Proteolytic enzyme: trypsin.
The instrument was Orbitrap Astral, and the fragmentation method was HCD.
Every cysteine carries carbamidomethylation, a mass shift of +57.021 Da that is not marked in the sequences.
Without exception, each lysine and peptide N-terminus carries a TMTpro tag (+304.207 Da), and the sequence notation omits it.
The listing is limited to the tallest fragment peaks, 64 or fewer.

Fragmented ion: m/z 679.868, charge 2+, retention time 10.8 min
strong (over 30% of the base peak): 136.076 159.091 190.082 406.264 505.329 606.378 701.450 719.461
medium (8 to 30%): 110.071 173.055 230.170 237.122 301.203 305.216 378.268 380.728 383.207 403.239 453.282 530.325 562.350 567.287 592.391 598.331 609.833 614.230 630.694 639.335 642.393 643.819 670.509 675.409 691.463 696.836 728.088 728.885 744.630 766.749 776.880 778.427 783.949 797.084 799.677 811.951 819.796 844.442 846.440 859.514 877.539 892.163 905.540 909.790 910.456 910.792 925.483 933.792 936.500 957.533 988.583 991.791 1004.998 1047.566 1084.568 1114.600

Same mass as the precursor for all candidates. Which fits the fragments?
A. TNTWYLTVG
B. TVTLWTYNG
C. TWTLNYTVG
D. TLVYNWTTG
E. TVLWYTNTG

Select B (TVTLWTYNG).

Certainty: 0.98
Ion assignments:
190.082	y2+
406.264	b1+
505.329	b2+
606.378	b3+
719.461	b4+
905.540	b5+
173.055	y2-NH3+
701.450	b4-H2O+
988.583	b6-H2O+
378.268	a1+
691.463	a4+
136.076	Y immonium
159.091	W immonium
305.216	cleaved tag